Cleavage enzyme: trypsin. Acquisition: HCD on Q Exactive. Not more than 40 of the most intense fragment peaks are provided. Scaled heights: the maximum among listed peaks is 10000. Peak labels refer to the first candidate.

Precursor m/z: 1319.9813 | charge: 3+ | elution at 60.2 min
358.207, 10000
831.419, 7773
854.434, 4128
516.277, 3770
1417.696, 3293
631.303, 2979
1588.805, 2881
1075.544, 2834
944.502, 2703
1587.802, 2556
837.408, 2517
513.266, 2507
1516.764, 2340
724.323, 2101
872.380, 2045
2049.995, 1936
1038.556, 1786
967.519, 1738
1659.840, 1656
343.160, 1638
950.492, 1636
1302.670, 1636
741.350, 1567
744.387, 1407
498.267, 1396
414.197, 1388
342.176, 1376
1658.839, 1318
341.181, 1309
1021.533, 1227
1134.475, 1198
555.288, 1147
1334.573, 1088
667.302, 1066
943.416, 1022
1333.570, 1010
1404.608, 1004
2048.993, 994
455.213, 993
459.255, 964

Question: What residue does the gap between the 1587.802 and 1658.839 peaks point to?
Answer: The residue matching the gap of 71.037 is alanine (A), residue mass 71.037.

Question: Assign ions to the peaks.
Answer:
341.181 → y3-NH3
342.176 → int. NNI
343.160 → int. VEN
358.207 → y3
414.197 → b4
455.213 → int. PEVE
459.255 → y4
498.267 → y5-H2O
513.266 → b5
516.277 → y5
631.303 → y6
724.323 → b7-NH3
741.350 → b7
744.387 → y7
831.419 → y8
837.408 → b8-NH3
854.434 → b8
944.502 → y9
950.492 → b9-NH3
967.519 → b9
1021.533 → b10-NH3
1038.556 → b10
1075.544 → y10
1302.670 → y12
1417.696 → y13
1516.764 → y14
1587.802 → y15
1588.805 → y15 isotope
1658.839 → y16
1659.840 → y16 isotope
2048.993 → y19
2049.995 → y19 isotope

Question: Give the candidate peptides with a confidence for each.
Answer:
* AVENVNNIIAPEVEGM(ox)NVFDQAAVDNLMISLDGTPNK 99%

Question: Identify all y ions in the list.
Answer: y3, y4, y5, y6, y7, y8, y9, y10, y12, y13, y14, y15, y16 and y19.

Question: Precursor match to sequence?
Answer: m/z (calc) = 1319.9785; error = +2.1 ppm.

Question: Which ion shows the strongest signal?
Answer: The ion y3 accounts for m/z 358.207: the last 3 residues (PNK), charge 1+.